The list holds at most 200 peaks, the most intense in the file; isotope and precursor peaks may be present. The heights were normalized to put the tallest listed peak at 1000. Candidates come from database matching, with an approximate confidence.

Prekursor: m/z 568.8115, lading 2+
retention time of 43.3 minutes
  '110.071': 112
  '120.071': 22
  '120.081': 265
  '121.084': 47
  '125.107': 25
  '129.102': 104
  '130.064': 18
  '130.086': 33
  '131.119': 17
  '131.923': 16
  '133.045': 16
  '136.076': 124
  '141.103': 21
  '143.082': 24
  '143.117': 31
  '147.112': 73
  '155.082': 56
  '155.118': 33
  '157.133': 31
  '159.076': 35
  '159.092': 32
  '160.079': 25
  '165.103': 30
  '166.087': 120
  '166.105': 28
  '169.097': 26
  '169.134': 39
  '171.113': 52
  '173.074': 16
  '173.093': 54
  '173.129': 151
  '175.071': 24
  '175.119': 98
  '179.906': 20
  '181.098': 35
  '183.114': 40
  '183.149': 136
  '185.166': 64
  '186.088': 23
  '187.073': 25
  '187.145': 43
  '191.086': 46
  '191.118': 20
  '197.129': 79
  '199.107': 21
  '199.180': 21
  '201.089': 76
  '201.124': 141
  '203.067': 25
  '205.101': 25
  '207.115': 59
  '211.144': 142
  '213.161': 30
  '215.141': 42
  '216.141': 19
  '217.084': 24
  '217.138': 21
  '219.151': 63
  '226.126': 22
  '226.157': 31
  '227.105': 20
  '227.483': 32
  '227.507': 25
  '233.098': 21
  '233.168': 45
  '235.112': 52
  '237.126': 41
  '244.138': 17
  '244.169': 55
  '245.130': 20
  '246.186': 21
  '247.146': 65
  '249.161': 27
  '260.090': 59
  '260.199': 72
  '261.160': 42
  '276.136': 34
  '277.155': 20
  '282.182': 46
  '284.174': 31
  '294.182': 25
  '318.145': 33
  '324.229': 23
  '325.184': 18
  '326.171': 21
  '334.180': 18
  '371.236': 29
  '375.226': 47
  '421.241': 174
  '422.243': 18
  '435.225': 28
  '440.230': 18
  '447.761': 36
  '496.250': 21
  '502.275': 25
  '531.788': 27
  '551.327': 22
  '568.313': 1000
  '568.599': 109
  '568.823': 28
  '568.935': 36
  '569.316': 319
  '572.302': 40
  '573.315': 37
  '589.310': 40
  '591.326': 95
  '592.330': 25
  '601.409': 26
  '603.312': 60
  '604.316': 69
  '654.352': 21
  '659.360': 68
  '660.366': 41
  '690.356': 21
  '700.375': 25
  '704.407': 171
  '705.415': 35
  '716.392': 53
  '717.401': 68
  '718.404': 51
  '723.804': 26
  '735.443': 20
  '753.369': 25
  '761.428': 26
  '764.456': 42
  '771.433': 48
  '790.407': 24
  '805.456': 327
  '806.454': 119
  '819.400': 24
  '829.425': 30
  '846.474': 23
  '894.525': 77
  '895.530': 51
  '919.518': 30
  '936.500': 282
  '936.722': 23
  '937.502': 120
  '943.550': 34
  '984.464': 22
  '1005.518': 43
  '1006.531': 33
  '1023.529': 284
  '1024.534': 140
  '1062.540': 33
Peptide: LSMTIRPTAF
Confidence: almost certain
Alternative assignments: none found
Matched intensity: 29% | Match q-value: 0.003 | Cleavage: one end was not made by the enzyme | Residues the ladder does not order: P7-T8
Ion assignments: 805.456 (y7+), 1023.529 (y9+), 936.500 (y8+), 120.081 (immonium F), 704.407 (y6+), 173.129 (a2+), 201.124 (b2+), 1024.534 (y9+ M+1), 166.087 (y1+), 937.502 (y8+ M+1), 806.454 (y7+ M+1), 591.326 (y5+), 121.084 (immonium F M+1), 1005.518 (y9-H2O+), 237.126 (y2+), 183.114 (b2-H2O+), 573.315 (y5-H2O+), 705.415 (y6+ M+1), 435.225 (y4+), 592.330 (y5+ M+1)

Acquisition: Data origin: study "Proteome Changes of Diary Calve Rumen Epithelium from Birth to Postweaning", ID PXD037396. Sample source (organism): Bos taurus. Sample conditions: strain: Holstein; material: rumen epithelium. Proteins were subjected to digestion with trypsin. Recorded with HCD fragmentation (instrument: Q Exactive HF).